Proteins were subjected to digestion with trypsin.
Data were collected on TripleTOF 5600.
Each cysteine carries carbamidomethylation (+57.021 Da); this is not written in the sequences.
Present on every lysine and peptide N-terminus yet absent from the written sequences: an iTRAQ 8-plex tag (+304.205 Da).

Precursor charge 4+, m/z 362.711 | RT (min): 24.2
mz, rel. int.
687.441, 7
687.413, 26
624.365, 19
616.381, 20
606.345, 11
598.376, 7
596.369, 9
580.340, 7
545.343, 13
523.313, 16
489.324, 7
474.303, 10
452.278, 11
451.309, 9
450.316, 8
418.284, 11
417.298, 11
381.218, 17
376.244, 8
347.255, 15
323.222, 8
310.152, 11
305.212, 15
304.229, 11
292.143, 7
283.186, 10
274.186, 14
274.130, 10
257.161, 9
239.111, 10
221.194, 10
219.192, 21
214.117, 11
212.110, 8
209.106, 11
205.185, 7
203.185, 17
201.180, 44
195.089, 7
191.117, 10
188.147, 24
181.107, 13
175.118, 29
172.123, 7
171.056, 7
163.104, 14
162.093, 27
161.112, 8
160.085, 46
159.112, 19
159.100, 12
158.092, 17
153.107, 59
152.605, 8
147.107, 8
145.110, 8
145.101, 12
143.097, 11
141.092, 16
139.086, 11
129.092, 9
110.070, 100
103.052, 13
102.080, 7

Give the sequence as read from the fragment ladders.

The neutral mass of the precursor (m/z 362.711, 4+) is 1446.815 Da.

y series, C-terminal end first, starting from the mass of water plus a proton (19.018):
y1 175.118: +156.100 = R
y2 274.186: +99.068 = V
y4 474.303: +200.117 = a gap consistent with L/I + S, or T + V
y5 545.343: +71.040 = A
y6 616.381: +71.038 = A
y7 687.413: +71.032 = A
From the last y ion to the whole peptide (MH+): 760.41 = an unassigned stretch

The b series goes from the N-terminus, and its starting value is a proton (1.007):
b1 452.278: +451.271 = F with the terminal +304.21
b2 523.313: +71.035 = A
b3 624.365: +101.052 = T

The complement of y 687.413 lies 137.05 from b 624.365: H

Result: FATHAAA(200.117 Da)VR, incomplete where a mass is shown.

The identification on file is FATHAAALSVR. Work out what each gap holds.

LS weighs 200.116, for the gap of 200.117.
Its calculated mass is 1446.825 Da, and the precursor gives 1446.815.

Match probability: 99%
Ions assigned: 175.118 y1, 274.186 y2, 474.303 y4, 545.343 y5, 616.381 y6, 687.413 y7, 452.278 b1, 523.313 b2, 624.365 b3, 381.218 b4^2, 158.092 y1-NH3, 257.161 y2-NH3, 598.376 y6-H2O, 606.345 b3-H2O, 596.369 a3, 214.117 int AAA, 292.143 int ATH-H2O, 310.152 int ATH, 110.070 imm. H, 305.212 tag ion